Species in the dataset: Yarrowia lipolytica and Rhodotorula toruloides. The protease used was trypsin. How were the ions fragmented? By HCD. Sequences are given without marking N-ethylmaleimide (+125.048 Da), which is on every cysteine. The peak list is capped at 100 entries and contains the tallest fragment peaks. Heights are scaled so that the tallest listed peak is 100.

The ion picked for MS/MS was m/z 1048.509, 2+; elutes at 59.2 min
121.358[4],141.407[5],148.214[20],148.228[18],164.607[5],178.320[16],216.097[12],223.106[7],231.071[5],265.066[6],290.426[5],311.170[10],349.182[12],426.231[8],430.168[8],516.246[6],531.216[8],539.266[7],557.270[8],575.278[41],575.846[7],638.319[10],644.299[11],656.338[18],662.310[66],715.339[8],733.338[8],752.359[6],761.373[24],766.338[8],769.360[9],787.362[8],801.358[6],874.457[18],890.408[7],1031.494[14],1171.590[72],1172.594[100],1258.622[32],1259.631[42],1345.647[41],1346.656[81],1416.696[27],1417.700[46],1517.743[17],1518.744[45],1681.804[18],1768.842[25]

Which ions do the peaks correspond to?
y_3	349.182
y_5	575.278
y_6	662.310
y_7	761.373
y_8	874.457
y_11	1171.590
y_12	1258.622
y_13	1345.647
y_14	1416.696
y_15	1517.743
b_3	216.097
y_5-H2O	557.270
y_6-H2O	644.299
b_4-H2O	311.170
b_8-H2O	733.338
y_11 isotope	1172.594
y_12 isotope	1259.631
y_14 isotope	1417.700

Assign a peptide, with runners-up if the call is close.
{"GASISYTASSPAELVSPESSR": "99%"}

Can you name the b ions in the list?
b3.